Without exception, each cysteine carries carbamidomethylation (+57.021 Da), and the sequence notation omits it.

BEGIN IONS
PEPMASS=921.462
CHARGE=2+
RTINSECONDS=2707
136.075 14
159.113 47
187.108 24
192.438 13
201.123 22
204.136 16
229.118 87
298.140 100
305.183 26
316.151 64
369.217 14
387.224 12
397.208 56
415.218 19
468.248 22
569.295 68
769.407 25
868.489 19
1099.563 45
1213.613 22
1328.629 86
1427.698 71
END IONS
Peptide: VESVVDNGSSVTVTYTGK (firm, 99%)
Molecular formula: C78H128N20O31
Theoretical neutral mass: 1840.9054 Da
Explained intensity: 91%
Protein: Dihydrolipoyl dehydrogenase (lpdA, A0ACD4B9U1)
Neutral mass: 1840.909 Da
Order not fixed by the main ion series: V1-E2, G8-S10, T12-V13, G17-K18
Assignments:
136.08,Y immonium
187.11,y2-NH3
201.12,a2
204.14,y2
229.12,b2
298.14,b3-H2O
305.18,y3
316.15,b3
387.22,a4
397.21,b4-H2O
415.22,b4
468.25,y4
569.30,y5
769.41,y7
868.49,y8
1099.56,y11
1213.61,y12
1328.63,y13
1427.70,y14

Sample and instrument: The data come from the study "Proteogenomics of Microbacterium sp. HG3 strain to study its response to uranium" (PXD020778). Biological source: Microbacterium sp. Conditions of this sample: strain: HG3. The protease here was trypsin. Which instrument? Q Exactive HF.